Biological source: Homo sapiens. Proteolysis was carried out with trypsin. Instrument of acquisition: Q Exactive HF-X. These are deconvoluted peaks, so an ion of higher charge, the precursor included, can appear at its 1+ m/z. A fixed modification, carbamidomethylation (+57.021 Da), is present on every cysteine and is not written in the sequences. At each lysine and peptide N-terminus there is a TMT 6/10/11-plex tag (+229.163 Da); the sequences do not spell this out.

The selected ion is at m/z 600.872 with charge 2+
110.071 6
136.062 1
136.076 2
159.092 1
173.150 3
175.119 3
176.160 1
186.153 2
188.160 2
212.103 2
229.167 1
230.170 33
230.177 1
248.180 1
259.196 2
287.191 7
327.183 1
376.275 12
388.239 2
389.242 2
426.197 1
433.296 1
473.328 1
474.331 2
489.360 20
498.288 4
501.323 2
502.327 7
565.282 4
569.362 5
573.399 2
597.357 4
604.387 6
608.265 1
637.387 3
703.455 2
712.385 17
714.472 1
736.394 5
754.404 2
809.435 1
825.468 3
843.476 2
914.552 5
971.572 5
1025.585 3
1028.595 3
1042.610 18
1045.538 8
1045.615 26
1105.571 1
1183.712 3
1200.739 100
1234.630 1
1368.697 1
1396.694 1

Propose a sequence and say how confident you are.
* GPNVDLK (prob. 98%)

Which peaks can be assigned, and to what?
m/z 376.275: y1
m/z 489.360: y2
m/z 604.387: y3
m/z 703.455: y4
m/z 914.552: y6
m/z 287.191: b1
m/z 498.288: b3
m/z 597.357: b4
m/z 712.385: b5
m/z 825.468: b6
m/z 259.196: a1
m/z 569.362: a4
m/z 1200.739: prec
m/z 426.197: int PNVD
m/z 230.170: cleaved tag

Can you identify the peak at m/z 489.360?
m/z 489.360 represents y2, namely the last 2 residues (LK), charge 1+.

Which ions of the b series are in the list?
b1, b3, b4, b5 and b6.

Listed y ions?
y1, y2, y3, y4 and y6.